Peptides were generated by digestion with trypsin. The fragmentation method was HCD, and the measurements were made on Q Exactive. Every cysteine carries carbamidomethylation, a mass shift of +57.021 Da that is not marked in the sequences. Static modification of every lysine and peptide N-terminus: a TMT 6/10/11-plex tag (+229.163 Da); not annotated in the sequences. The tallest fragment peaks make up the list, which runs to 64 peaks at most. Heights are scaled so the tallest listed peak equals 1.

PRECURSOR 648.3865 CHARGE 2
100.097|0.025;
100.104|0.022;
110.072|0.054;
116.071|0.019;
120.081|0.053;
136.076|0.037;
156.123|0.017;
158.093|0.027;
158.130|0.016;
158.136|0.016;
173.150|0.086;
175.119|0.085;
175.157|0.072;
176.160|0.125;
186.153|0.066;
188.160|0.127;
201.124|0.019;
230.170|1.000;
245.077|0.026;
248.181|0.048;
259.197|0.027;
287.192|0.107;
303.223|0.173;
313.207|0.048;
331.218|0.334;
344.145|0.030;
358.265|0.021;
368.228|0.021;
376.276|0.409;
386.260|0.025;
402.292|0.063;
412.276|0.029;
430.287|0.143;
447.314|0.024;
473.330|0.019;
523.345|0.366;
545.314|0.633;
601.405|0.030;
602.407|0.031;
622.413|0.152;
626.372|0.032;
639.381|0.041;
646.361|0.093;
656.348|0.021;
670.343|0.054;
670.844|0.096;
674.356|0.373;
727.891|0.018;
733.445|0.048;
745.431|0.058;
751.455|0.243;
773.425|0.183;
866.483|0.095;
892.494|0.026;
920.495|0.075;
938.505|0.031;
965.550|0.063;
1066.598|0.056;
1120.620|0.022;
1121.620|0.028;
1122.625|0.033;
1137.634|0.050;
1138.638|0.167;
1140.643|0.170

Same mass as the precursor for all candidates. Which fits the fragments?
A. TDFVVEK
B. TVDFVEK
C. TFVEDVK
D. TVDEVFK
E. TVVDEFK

The peptide is TVDEVFK (D). The matched b and y ions number 4 for A, 8 for B, 4 for C, 12 for D and 8 for E.

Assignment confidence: 0.99
Peak labels: 120.081 (Imm-F), 230.170 (whole tag), 245.077 (DE internal), 303.223 (a1), 331.218 (b1), 344.145 (VDE internal), 358.265 (y1-H2O), 376.276 (y1), 402.292 (a2), 412.276 (b2-H2O), 430.287 (b2), 523.345 (y2), 545.314 (b3), 622.413 (y3), 639.381 (parent-H2O²⁺), 646.361 (a4), 656.348 (b4-H2O), 674.356 (b4), 733.445 (y4-H2O), 745.431 (a5), 751.455 (y4), 773.425 (b5), 866.483 (y5), 892.494 (a6), 920.495 (b6), 965.550 (y6)